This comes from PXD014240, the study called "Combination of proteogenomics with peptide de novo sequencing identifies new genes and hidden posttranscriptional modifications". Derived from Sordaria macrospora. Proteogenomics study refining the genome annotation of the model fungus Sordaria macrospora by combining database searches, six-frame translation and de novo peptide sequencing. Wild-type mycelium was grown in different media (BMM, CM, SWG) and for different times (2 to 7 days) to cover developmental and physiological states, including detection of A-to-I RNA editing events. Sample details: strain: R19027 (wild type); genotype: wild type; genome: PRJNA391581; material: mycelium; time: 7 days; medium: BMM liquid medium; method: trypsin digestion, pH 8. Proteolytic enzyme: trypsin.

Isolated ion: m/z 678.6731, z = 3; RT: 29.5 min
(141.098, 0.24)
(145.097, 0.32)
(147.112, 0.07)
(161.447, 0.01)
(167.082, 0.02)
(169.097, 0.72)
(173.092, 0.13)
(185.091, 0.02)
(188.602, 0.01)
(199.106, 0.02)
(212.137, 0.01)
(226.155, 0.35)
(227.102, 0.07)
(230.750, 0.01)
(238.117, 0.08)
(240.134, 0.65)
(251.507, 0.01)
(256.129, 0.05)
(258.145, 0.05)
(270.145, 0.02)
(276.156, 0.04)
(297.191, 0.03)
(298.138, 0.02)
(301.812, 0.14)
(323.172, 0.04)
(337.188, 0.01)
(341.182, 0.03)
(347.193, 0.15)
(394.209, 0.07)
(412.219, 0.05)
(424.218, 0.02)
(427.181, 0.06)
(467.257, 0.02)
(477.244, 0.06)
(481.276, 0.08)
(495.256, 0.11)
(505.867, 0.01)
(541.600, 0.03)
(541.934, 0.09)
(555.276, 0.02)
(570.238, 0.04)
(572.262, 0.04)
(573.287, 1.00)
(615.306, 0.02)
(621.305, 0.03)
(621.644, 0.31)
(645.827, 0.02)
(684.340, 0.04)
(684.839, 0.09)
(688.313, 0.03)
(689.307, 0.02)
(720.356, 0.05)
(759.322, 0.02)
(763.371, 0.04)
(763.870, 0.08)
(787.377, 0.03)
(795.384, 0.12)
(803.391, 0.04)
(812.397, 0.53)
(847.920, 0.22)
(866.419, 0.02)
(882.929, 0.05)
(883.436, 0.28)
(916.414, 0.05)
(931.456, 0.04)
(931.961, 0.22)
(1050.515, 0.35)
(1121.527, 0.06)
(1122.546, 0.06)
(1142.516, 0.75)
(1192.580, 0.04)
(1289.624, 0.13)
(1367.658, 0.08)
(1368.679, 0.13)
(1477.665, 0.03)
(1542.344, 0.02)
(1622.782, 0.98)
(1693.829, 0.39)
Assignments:
* 147.112 = y1 +K
* 276.156 = y2 +E
* 347.193 = y3 +A
* 573.287 = y5 +PE
* 688.313 = y6 +D
* 787.377 = y7 +V
* 916.414 = y8 +E
* 1142.516 = y10 +PE
* 1367.658 = y12 +PK
* 684.340 = y12 2+
* 763.371 = y14 2+ +SA
* 1622.782 = y15 +P
* 1693.829 = y16 +A
* 882.929 = y17 2+ +A
* 931.456 = y18 2+ +P
* 173.092 = b2 +TA
* 270.145 = b3 +P
* 341.182 = b4 +A
* 412.219 = b5 +A
* 258.145 = y2-H2O
* 555.276 = y5-H2O
* 803.391 = y15-NH3 2+
* 323.172 = b4-H2O
* 394.209 = b5-H2O
* 615.306 = b13-H2O 2+
* 145.097 = a2
* 167.082 = PS-H2O internal
* 169.097 = AP internal
* 185.091 = PS internal
* 199.106 = PE-CO internal
* 226.155 = PK internal
* 227.102 = PE internal
* 238.117 = APS-H2O internal
* 240.134 = APA internal
* 256.129 = APS internal
* 297.191 = APK internal
* 298.138 = PEA internal
* 337.188 = PAAP internal
* 424.218 = PAAPS internal
* 427.181 = PEAE internal
* 481.276 = PSAPK internal
* 495.256 = PAAPSA internal
* 570.238 = PEEVD internal
Proposed sequence: TAPAAPSAPKPEEVDPEAEK
Confidence: 0.99
Molecular formula: C88H140N22O33 | Monoisotopic mass: 2032.9953 Da | Intensity explained: 66% | Neutral mass: 2032.997 Da